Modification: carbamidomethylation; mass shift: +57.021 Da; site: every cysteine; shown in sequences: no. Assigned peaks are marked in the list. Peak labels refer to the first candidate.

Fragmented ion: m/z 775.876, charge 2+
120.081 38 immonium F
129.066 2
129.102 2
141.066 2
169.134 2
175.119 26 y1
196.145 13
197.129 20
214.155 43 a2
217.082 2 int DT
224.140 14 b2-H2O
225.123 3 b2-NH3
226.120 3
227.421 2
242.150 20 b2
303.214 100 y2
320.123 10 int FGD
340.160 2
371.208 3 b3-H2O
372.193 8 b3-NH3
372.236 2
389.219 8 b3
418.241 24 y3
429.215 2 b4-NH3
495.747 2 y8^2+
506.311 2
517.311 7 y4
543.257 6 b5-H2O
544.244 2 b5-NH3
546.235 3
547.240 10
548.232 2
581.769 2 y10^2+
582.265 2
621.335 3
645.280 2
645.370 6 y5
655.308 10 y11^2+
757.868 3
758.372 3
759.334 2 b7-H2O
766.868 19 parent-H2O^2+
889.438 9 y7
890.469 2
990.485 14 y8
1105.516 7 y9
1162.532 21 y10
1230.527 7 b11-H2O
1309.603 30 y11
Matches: {"QLFGDTDEQVN(deam)KR": "high, 99%"}
Elemental formula: C65H103N19O25 | Monoisotopic mass: 1549.7373 Da | Share of listed intensity explained: 84% | Backbone bonds with an ion: 10 of 12 | Precursor neutral mass: 1549.737 Da | Order not fixed by the main ion series: Q1-L2, D7-E8

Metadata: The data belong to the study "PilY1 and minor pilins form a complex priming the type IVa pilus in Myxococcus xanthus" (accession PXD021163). Derived from Myxococcus xanthus DK 1622. Recorded for this sample: strain: DK1622 derivative. The proteins underwent trypsin digestion. Acquisition instrument: Q Exactive.